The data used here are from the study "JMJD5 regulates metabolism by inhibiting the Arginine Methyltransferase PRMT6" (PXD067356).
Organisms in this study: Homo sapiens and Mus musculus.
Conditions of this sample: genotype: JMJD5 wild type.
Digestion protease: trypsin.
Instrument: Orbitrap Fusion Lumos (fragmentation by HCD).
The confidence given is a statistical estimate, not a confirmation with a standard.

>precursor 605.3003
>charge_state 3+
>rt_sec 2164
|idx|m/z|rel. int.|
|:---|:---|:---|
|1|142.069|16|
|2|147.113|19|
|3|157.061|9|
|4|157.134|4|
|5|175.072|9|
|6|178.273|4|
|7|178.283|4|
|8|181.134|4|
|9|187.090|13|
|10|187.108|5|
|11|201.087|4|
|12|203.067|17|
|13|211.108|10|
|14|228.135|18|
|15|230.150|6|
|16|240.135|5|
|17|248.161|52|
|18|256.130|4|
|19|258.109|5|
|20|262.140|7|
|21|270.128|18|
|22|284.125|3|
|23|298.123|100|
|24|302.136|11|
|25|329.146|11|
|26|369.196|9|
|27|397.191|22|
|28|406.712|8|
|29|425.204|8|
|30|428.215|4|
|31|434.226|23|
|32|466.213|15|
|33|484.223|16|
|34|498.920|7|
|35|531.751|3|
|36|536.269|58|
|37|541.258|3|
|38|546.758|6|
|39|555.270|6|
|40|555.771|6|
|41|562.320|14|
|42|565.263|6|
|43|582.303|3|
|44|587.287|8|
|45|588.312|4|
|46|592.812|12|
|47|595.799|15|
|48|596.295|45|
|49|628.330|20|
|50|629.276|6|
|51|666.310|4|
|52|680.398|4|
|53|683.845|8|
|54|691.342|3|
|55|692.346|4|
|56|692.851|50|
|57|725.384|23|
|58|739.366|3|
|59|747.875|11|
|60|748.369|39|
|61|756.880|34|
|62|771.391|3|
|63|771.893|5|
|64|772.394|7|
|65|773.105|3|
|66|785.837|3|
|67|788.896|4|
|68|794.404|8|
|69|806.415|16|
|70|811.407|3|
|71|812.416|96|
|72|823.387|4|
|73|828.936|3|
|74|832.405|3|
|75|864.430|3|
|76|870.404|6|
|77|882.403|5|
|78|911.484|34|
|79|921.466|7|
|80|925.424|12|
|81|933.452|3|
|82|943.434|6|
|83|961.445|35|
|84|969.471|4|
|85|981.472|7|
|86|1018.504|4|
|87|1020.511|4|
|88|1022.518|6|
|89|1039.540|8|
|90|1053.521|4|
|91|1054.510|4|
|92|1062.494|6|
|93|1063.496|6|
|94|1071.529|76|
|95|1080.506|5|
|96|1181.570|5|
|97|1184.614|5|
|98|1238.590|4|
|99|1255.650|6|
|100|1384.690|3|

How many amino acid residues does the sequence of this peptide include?
It contains 15 residues.

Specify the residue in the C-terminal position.
Lysine, written K.

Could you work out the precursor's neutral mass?
In daltons, 1812.879, from (m/z − 1.00728) × 3.

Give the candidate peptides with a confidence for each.
SDVQEAIPYRVMYDK 0.99

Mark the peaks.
{"147.113": "y1", "175.072": "a2", "203.067": "b2", "262.140": "y2", "284.125": "b3-H2O", "302.136": "b3", "329.146": "int(QEA)", "425.204": "y3", "428.215": "int(VQEA)", "536.269": "y8(2+)", "592.812": "y9(2+)", "628.330": "y10(2+)", "683.845": "y11-H2O(2+)", "692.851": "y11(2+)", "747.875": "y12-H2O(2+)", "748.369": "y12-NH3(2+)", "756.880": "y12(2+)", "806.415": "y13(2+)", "811.407": "y6", "823.387": "b8-NH3", "1053.521": "y8-H2O", "1054.510": "y8-NH3", "1071.529": "y8", "1184.614": "y9", "1255.650": "y10", "1384.690": "y11"}

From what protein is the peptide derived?
NEDD4-binding protein 2 (N4BP2, Q86UW6, Homo sapiens), residues 1060 to 1074.

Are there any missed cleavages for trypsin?
1, after R10.

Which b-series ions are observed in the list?
b2 and b3.